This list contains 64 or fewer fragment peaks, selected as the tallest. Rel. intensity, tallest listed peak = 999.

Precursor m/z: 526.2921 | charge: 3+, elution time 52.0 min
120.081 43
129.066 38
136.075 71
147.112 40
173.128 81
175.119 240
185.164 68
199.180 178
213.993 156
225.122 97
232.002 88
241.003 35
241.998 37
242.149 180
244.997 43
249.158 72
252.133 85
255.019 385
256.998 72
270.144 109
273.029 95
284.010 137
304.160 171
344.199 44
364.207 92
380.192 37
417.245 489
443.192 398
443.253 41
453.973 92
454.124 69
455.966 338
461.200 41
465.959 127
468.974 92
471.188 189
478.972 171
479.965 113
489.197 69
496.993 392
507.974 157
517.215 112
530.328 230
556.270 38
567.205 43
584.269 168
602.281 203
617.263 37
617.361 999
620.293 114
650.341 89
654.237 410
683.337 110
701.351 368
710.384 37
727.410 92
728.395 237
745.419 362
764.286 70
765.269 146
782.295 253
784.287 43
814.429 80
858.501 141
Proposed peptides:
* EETFLVLQSLLER - 0.99
Precursor error: +2.3 ppm
Share of listed intensity explained: 40%
Taxon: Homo sapiens
Order not fixed by the main ion series: E1-L5
Fragment matches: 617.36 [y5]; 417.25 [y3]; 701.35 [b6-H2O]; 745.42 [y6]; 175.12 [y1]; 728.40 [y6-NH3]; 530.33 [y4]; 602.28 [b5-H2O]; 304.16 [y2]; 858.50 [y7]; 620.29 [b5]; 364.21 [y6-H2O²⁺]; 727.41 [y6-H2O]; 814.43 [b7-H2O]; 489.20 [b4-H2O]; 120.08 [F immonium]; 443.25 [internal SLLE]

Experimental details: Organism of origin: Homo sapiens. The proteins had been digested by trypsin. Method used for fragmentation: HCD.